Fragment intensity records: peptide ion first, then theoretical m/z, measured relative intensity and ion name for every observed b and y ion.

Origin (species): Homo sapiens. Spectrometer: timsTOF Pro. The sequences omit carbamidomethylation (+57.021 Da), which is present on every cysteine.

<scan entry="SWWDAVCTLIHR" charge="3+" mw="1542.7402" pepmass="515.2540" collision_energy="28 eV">
<mz_array>1084.557 969.530 898.493 799.424 745.330 646.262 639.394 635.822 575.225 542.782 538.346 485.269 460.198 449.750 425.262 400.216 312.178 274.119</mz_array>
<intensity_array>27 21 35 71 13 19 100 67 11 29 66 26 12 19 63 35 35 46</intensity_array>
<label>"y9+" "y8+" "y7+" "y6+" "b6+" "b5+" "y5+" "y10++" "b4+" "y9++" "y4+" "y8++" "b3+" "y7++" "y3+" "y6++" "y2+" "b2+"</label>
</scan>

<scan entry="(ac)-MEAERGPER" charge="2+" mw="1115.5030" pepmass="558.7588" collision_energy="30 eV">
<mz_array>942.399 813.356 716.303 659.282 614.337 503.181 458.236 401.214 374.138 303.101</mz_array>
<intensity_array>100 9 50 37 54 41 88 23 27 50</intensity_array>
<label>"b8+" "b7+" "b6+" "b5+" "y5+" "b4+" "y4+" "y3+" "b3+" "b2+"</label>
</scan>

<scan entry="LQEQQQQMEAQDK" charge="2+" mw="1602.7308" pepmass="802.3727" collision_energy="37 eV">
<mz_array>1362.595 1233.553 1105.494 977.436 883.427 849.377 721.319 627.310 590.278 461.235 390.198 371.193 262.140 242.150</mz_array>
<intensity_array>26 29 12 12 14 52 88 14 64 64 31 40 74 100</intensity_array>
<label>"y11+" "y10+" "y9+" "y8+" "b7+" "y7+" "y6+" "b5+" "y5+" "y4+" "y3+" "b3+" "y2+" "b2+"</label>
</scan>

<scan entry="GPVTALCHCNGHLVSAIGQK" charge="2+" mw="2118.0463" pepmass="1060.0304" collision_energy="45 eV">
<mz_array>952.557 836.408 699.349 603.346 516.314 445.277</mz_array>
<intensity_array>67 43 31 100 75 39</intensity_array>
<label>"y9+" "b8+" "b7+" "y6+" "y5+" "y4+"</label>
</scan>

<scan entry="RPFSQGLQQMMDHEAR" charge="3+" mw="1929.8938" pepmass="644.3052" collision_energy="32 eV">
<mz_array>1173.583 1145.483 1042.543 1017.424 914.484 889.365 878.898 786.426 758.325 722.327 673.342 658.298 629.787 627.284 616.320 587.295 573.245 521.775 512.258 488.262 457.746 445.186 401.230 393.716 375.199 337.174 314.146 256.632 254.161 246.156</mz_array>
<intensity_array>13 29 22 26 7 27 20 67 46 21 62 48 60 100 33 43 57 38 47 59 65 17 17 46 40 54 15 49 15 28</intensity_array>
<label>"b10+" "y9+" "b9+" "y8+" "b8+" "y7+" "b15++" "b7+" "y6+" "y12++" "b6+" "y11++" "y10++" "y5+" "b5+" "b10++" "y9++" "b9++" "y4+" "b4+" "b8++" "y7++" "b3+" "b7++" "y3+" "b6++" "y5++" "y4++" "b2+" "y2+"</label>
</scan>

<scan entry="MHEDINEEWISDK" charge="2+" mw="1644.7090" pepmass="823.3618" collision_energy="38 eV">
<mz_array>1377.617 1297.552 1248.574 1184.468 1133.547 1020.463 998.388 869.346 777.378 740.303 648.335 626.260 513.176 462.256 398.149 349.172 269.107 262.140</mz_array>
<intensity_array>52 47 10 12 38 22 24 20 38 76 30 52 55 64 87 100 77 31</intensity_array>
<label>"y11+" "b10+" "y10+" "b9+" "y9+" "y8+" "b8+" "b7+" "y6+" "b6+" "y5+" "b5+" "b4+" "y4+" "b3+" "y3+" "b2+" "y2+"</label>
</scan>